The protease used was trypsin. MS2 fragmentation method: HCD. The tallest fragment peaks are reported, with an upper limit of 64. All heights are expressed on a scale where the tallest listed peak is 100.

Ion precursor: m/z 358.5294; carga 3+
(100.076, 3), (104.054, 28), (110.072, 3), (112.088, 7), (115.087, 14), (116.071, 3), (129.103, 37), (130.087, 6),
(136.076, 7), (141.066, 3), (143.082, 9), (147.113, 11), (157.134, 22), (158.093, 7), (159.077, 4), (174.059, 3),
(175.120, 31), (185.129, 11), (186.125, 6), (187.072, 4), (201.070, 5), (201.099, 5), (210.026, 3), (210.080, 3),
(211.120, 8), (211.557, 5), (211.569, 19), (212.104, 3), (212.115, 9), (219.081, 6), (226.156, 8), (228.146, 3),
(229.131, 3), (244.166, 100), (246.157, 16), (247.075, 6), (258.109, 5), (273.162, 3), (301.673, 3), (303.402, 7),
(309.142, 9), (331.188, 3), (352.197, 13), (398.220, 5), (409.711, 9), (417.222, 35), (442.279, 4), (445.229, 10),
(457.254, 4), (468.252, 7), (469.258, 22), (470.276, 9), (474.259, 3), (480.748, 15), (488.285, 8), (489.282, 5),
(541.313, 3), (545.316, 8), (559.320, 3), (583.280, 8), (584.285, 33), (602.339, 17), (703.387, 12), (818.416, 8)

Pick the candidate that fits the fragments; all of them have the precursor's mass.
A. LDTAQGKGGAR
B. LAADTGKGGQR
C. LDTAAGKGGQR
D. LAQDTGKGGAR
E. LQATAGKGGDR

Candidate B, LAADTGKGGQR. Count the b and y ions that match: 6 for A, 13 for B, 7 for C, 8 for D and 2 for E.

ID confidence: 0.99
Identified fragments: 112.09 [imm(R-NH3)], 157.13 [a2], 158.09 [y1-NH3], 175.12 [y1], 185.13 [b2], 258.11 [internal-AAD], 273.16 [y5^2], 301.67 [y6^2], 352.20 [y7^2], 409.71 [y8^2], 417.22 [y4], 445.23 [y9^2], 480.75 [y10^2], 545.32 [y5], 602.34 [y6], 703.39 [y7], 818.42 [y8]